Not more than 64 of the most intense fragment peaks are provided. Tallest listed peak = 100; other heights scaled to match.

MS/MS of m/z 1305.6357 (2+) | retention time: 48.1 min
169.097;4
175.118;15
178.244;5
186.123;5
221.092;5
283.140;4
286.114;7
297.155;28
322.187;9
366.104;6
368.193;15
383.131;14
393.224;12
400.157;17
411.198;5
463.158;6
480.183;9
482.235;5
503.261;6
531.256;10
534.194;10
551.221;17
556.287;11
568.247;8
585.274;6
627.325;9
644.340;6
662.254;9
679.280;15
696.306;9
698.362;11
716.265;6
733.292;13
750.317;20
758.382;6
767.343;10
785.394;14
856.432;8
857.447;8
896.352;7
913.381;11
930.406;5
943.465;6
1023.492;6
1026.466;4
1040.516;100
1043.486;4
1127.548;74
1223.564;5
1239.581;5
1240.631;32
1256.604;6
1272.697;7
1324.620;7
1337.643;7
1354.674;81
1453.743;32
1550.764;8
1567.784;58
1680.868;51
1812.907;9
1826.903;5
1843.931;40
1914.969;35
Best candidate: NGNNPAQAYLNVNLSPSASAAYAFR (near certain, 99%)
Precursor error: -2.1 ppm
Intensity explained: 87%
Bonds covered: 21 of 24
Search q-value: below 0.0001
Measured neutral mass: 2609.257 Da
Matched peaks: y10 1040.516, y13 1354.674, y11 1127.548, y15 1567.784, y16 1680.868, y17 1843.931, y18 1914.969, y14 1453.743, y12 1240.631, PAQ internal 297.155, b8-17 750.317, b6-17 551.221, b4 400.157, y1 175.118, PAQA internal 368.193, b7-17 679.280, y7 785.394, b4-17 383.131, y3 393.224, b9-17 913.381, y6 698.362, y4 556.287, PAQAY internal 531.256, b8 767.343, y5 627.325, b7 696.306, y2 322.187, b5-17 480.183, b6 568.247, y15-17 1550.764, y8 856.432, y13-17 1337.643, b3 286.114, PAQAYL internal 644.340, y10-17 1023.492, b12 1256.604, y9 943.465, NPAQ internal 411.198, b12-17 1239.581, b9 930.406, y17-17 1826.903, NPA internal 283.140, b10 1043.486, b10-17 1026.466, PA internal 169.097

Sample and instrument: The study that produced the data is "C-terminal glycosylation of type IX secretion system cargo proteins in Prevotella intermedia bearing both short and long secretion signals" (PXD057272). Organism(s): Prevotella intermedia ATCC 25611 = DSM 20706. Proteins were cut into peptides with trypsin. Mass spectrometer used: Orbitrap Fusion Lumos.